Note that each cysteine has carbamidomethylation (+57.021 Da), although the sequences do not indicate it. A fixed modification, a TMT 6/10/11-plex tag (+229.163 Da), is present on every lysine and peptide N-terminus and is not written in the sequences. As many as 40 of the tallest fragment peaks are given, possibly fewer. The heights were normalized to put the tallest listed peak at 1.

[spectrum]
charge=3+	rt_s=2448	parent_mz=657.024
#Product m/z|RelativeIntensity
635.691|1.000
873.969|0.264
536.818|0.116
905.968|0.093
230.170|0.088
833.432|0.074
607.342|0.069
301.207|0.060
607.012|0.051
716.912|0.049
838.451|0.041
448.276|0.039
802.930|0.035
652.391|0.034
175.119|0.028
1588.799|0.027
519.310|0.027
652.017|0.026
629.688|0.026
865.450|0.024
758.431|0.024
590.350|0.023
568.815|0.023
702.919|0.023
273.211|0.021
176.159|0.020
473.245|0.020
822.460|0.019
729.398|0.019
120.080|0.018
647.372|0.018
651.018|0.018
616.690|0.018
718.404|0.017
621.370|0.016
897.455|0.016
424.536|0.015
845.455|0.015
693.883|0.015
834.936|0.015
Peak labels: 120.080 immonium F | 175.119 y1+ | 230.170 cleaved tag | 273.211 a1+ | 301.207 b1+ | 448.276 b2+ | 473.245 y4-CH4SO+ | 519.310 b3+ | 536.818 y7-CH4SO++ | 568.815 y7++ | 590.350 b4+ | 635.691 parent-CH4SO+++ | 647.372 b5+ | 651.018 parent-H2O+++ | 652.391 b9++ | 716.912 b10++ | 718.404 b6+ | 802.930 y13-CH4SO++ | 833.432 b7+ | 834.936 y13++ | 845.455 b12-H2O++
Best hit: AFAAGADIKEM(+15.99)QSR
Probability correct: 99%
Cleavages seen: 10 of 13
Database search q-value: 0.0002
Source protein: Enoyl-CoA hydratase, mitochondrial (A0ABI7X9J1)
Protein positions: 317-330
Protein's organism: Felis catus
Measured neutral mass: 1968.050 Da
Order taken from the database: I8-K9, M11-S13

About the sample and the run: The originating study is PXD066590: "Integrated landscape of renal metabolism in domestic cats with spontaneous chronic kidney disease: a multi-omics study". Taxonomy: Felis catus. Sample conditions: material: kidney medulla. Digestion enzyme: trypsin. Run on Orbitrap Fusion Lumos.